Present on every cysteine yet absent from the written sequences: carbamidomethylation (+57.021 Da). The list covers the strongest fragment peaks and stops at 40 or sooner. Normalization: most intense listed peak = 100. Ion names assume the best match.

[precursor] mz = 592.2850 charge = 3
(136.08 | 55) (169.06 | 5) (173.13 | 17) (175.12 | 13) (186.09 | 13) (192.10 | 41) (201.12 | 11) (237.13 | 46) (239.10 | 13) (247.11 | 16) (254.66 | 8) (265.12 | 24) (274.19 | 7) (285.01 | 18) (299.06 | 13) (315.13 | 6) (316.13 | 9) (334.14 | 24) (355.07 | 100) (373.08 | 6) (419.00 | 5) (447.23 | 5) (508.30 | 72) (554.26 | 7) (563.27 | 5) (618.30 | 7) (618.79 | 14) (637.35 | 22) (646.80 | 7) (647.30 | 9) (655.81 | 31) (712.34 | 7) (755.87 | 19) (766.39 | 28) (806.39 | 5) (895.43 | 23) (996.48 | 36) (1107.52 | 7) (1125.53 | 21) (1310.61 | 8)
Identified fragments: 136.08 is imm. Y, 173.13 is int(SL-CO), 175.12 is y1, 186.09 is int(GQ), 201.12 is int(SL), 237.13 is a2, 247.11 is b2-H2O, 254.66 is y4^2+, 265.12 is b2, 274.19 is y2, 315.13 is int(GQE), 334.14 is b3-H2O, 447.23 is b4-H2O, 508.30 is y4, 554.26 is y9-H2O^2+, 563.27 is y9^2+, 618.30 is y10-H2O^2+, 637.35 is y5, 646.80 is y11-H2O^2+, 647.30 is y11-NH3^2+, 655.81 is y11^2+, 712.34 is y12^2+, 755.87 is y13^2+, 766.39 is y6, 806.39 is y14^2+, 895.43 is y7, 996.48 is y8, 1107.52 is y9-H2O, 1125.53 is y9, 1310.61 is y11
Top hit: YTSLGQETEEEPHVR, high, 99%
PTMs: none
Chemical formula: C75H115N21O29
Calculated monoisotopic mass: 1773.8170 Da
Mass error: +9.1 ppm
Explained intensity: 71%
Bond coverage: 12 of 14
Protein's organism: Homo sapiens
Neutral mass: 1773.833 Da

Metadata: The analysed material came from Homo sapiens. Ion dissociation was performed by HCD.